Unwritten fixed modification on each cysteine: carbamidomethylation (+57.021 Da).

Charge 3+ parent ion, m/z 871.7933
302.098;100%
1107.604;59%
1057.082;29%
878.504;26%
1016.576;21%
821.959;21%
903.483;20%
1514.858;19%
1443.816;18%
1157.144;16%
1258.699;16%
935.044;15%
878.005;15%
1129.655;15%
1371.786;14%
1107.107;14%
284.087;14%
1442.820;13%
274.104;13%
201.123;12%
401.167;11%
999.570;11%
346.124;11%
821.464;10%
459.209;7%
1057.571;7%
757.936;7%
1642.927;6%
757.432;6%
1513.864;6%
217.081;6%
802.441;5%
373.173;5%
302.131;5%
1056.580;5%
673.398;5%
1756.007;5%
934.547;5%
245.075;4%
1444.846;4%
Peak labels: 673.398: y5, 802.441: y6, 903.483: y7, 1016.576: y8, 1129.655: y9, 1258.699: y10, 1371.786: y11, 1442.820: y12, 1513.864: y13, 757.432: y13(2+), 821.464: y14(2+), 878.005: y15(2+), 934.547: y16(2+), 1056.580: y18(2+), 1107.107: y19(2+), 302.098: b3, 401.167: b4, 284.087: b3-H2O, 274.104: a3, 373.173: a4, 201.123: VT internal, 217.081: TD internal, 245.075: DE internal, 346.124: TDE internal, 459.209: TDEI internal, 757.936: y13(2+) 13C, 878.504: y15(2+) 13C, 1443.816: y12 13C
Call: DGEVTDEILQAALEIITEQLKER
Confidence: high
Modified residues: none
Elemental formula: C112H189N29O42
Precursor error: +1.4 ppm
Backbone bonds with an ion: 15 of 22
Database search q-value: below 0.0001
Species: Bacillus subtilis
Precursor neutral mass: 2612.358 Da
Order not fixed by the main ion series: D1-E3, D6-E7, Q19-R23

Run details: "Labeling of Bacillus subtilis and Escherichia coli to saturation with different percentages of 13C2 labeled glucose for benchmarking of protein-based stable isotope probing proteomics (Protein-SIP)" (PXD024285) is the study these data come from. Organisms in this study: Escherichia coli and Bacillus subtilis subsp. subtilis 6051-HGW. Sample details: strain: ATCC 6051; material: cells; medium: Bacillus minimal medium with glucose; treatment: glucose-2-13C labeling; dose: 0% 13C2 glucose (natural abundance). Protein digestion was performed with trypsin. MS/MS on Q Exactive Plus, fragmentation by HCD.